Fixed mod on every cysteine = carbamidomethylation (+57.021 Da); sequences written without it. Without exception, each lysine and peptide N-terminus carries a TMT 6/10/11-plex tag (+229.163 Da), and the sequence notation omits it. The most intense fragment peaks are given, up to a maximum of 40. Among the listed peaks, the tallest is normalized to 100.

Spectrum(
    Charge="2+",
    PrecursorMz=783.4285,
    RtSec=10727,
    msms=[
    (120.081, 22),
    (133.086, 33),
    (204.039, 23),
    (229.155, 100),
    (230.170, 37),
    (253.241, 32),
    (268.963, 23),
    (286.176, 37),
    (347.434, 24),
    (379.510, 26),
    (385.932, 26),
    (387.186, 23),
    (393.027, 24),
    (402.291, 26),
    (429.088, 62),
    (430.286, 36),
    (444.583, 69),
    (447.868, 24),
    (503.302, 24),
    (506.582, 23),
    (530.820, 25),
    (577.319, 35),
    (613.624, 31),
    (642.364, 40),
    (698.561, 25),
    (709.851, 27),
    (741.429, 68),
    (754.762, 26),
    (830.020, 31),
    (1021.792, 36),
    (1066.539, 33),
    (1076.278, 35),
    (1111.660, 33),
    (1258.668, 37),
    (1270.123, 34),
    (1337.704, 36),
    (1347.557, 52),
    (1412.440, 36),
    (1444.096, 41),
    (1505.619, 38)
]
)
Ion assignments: 229.155 [y2+]; 286.176 [y3+]; 430.286 [b2+]; 577.319 [b3+]; 1066.539 [b7+]; 1337.704 [b10+]; 642.364 [b4-CH4SO+]; 741.429 [b5-CH4SO+]; 402.291 [a2+]; 120.081 [imm(F)]; 230.170 [cleaved tag]
Matches:
#1 TVM[+15.9949]EVFNITGPL (probable, 90%)
Elemental formula: C68[13C]4H117N14[15N]O21S
Calculated mass: 1564.8374 Da
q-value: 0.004
Taxon: Cyprinodon variegatus
Neutral mass: 1564.842 Da
Stretches of unproven order: T1-V2, E4-N7, I8-T9, P11-L12

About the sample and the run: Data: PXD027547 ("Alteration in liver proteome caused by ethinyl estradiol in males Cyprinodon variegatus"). The analysed material came from Cyprinodon variegatus. Conditions of this sample: run type: fraction series; material: liver; sex: male; TMT mix: 5 ethinyl estradiol 100 ng/L pools and 5 solvent control (DMSO) pools; time: 7 days exposure. Protease: trypsin. Instrument used: LTQ Orbitrap Elite.